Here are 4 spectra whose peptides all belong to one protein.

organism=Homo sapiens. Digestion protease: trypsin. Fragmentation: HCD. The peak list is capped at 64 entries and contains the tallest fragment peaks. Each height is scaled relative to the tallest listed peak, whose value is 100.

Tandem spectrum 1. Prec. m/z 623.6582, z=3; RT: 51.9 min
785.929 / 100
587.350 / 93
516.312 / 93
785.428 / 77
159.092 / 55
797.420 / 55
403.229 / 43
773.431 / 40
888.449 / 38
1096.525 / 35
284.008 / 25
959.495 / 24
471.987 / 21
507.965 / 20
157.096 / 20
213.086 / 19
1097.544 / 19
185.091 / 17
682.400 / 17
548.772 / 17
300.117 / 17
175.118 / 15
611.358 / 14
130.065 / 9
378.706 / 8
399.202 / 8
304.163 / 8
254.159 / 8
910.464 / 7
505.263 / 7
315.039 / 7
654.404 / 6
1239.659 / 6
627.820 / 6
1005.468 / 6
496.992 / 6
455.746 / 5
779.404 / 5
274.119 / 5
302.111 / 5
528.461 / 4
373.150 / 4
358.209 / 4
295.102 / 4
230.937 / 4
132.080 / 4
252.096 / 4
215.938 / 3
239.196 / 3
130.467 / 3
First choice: SPDPRPFLADWALVER, probability 99%
Marked peaks:
ion	m/z
y1	175.118
y2	304.163
y3	403.229
y4	516.312
y5	587.350
y6	773.431
y7	888.449
y8	959.495
y13++	785.428
b2	185.091
b3	300.117
b7++	399.202
b8	910.464
b8++	455.746
b10	1096.525
b10++	548.772
y6-NH3++	378.706
a2	157.096
int(PD)	213.086
int(PR)	254.159
int(DW-CO)	274.119
int(DW)	302.111
int(PFL)	358.209
int(ADW)	373.150
int(PRPFLA)	682.400
immonium W	159.092
y13++ isotope	785.929

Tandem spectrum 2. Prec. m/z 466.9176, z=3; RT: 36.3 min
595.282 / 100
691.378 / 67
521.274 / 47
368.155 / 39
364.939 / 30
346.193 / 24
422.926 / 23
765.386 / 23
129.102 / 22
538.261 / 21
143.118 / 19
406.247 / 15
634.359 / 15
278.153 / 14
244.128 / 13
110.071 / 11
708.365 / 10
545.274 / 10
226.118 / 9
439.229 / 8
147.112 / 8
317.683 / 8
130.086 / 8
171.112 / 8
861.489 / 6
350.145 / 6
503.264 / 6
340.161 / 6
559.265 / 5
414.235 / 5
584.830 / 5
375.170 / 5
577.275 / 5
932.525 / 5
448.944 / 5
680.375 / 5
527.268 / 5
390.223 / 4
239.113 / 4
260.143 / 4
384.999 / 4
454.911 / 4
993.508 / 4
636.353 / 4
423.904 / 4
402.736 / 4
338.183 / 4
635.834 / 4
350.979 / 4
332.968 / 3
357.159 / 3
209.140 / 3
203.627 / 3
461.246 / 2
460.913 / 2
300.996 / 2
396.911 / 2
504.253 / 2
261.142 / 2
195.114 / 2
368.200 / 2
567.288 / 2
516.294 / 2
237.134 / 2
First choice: [Acetyl]-STHVAGLGLDKMK, probability 99%
Marked peaks:
ion	m/z
y1	147.112
y2	278.153
y3	406.247
y3++	203.627
y4	521.274
y4++	261.142
y5	634.359
y5++	317.683
y6	691.378
y6++	346.193
y7++	402.736
y8	861.489
y9	932.525
y10++	516.294
y11++	584.830
y11+++	390.223
y12+++	423.904
b3	368.155
b5	538.261
b6	595.282
b7	708.365
b8	765.386
y1-H2O	129.102
y1-NH3	130.086
y2-H2O	260.143
y3-NH3++	195.114
y4-H2O	503.264
b3-H2O	350.145
b6-H2O	577.275
a3	340.161
a6	567.288
a7	680.375
precursor-H2O+++	460.913
precursor-NH3+++	461.246
int(VA-CO)	143.118
int(VA)	171.112
int(HV-CO)	209.140
int(HV)	237.134
int(TH)	239.113
int(DK)	244.128
int(THV)	338.183
int(DKM)	375.170
int(GLDK)	414.235
immonium H	110.071

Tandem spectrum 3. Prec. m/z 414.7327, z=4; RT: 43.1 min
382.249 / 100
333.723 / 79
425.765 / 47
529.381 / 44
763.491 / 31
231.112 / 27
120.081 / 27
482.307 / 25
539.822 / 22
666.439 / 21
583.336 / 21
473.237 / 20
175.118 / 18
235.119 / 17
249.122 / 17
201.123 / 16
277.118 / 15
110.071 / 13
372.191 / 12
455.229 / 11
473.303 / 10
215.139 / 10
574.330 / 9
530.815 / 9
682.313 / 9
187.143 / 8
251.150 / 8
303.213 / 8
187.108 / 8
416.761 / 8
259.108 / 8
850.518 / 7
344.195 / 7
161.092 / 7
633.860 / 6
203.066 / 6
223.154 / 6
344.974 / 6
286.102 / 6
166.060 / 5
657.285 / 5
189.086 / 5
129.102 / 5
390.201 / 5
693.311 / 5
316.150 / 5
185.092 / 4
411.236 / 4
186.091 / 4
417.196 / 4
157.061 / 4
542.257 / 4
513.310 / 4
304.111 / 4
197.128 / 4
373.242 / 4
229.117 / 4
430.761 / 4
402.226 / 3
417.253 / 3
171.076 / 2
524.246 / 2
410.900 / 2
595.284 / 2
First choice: EFLTSDLSPHLLKR, probability 99%
Marked peaks:
ion	m/z
y1	175.118
y2	303.213
y4	529.381
y5	666.439
y5++	333.723
y6	763.491
y6++	382.249
y7	850.518
y7++	425.765
y8++	482.307
y9++	539.822
y10++	583.336
y11++	633.860
b2	277.118
b3	390.201
b6	693.311
y7-H2O++	416.761
y7-NH3++	417.253
y8-H2O++	473.303
y9-H2O++	530.815
y10-H2O++	574.330
b2-H2O	259.108
b3-H2O	372.191
b4-H2O	473.237
a2	249.122
int(TS-CO)	161.092
int(TS-H2O)	171.076
int(SP)	185.092
int(LT-CO)	187.143
int(TS)	189.086
int(LT-H2O)	197.128
int(LS)	201.123
int(SD)	203.066
int(LT)	215.139
int(HL-CO)	223.154
int(DL)	229.117
int(PH)	235.119
int(HL)	251.150
int(TSD-H2O)	286.102
int(TSD)	304.111
int(SDL)	316.150
int(LTSD)	417.196
immonium H	110.071
immonium F	120.081

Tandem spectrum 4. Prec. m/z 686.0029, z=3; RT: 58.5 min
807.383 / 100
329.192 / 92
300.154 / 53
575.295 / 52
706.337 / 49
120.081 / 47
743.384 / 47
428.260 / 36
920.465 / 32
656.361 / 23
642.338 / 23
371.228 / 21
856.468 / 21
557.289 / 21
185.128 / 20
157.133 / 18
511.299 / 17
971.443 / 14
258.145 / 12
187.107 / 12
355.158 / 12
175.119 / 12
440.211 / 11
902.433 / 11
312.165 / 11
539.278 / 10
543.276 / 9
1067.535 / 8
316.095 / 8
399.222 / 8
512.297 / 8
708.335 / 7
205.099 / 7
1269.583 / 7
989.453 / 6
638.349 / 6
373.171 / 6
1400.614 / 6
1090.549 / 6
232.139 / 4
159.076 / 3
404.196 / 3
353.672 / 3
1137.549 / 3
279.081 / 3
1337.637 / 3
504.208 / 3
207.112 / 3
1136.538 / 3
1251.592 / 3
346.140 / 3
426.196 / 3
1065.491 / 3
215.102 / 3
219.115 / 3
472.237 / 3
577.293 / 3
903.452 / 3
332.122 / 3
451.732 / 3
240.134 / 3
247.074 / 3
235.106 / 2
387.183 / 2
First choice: LADVSAVMDSFLTMM[Oxidation]VPGR, probability 98%
Marked peaks:
ion	m/z
y1	175.119
y2	232.139
y3	329.192
y4	428.260
y5	575.295
y6	706.337
y6++	353.672
y7	807.383
y7++	404.196
y8	920.465
y9	1067.535
y11	1269.583
y12	1400.614
b2	185.128
b3	300.154
b4	399.222
b6	557.289
b7	656.361
b9	902.433
b10	989.453
b11	1136.538
y3-NH3	312.165
y5-CH4SO	511.299
y6-CH4SO	642.338
y7-CH4SO	743.384
y8-CH4SO	856.468
y8-NH3	903.452
y8-H2O++	451.732
y10-NH3	1137.549
y11-H2O	1251.592
b6-H2O	539.278
b7-H2O	638.349
b10-H2O	971.443
a2	157.133
a4	371.228
int(SA)	159.076
int(VS)	187.107
int(SF-CO)	207.112
int(DV)	215.102
int(SF)	235.106
int(VSA-H2O)	240.134
int(MD)	247.074
int(VSA)	258.145
int(MM[Oxidation])	279.081
int(VMD)	346.140
int(ADVS)	373.171
immonium F	120.081

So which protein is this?
Fibronectin type III domain-containing protein 11 (FNDC11, Q9BVV2).

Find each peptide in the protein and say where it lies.
STHVAGLGLDKMK (2-14), EFLTSDLSPHLLKR (50-63), SPDPRPFLADWALVER (146-161), LADVSAVMDSFLTMMVPGR (163-181).

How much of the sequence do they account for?
62 of the 318 residues, or 19%.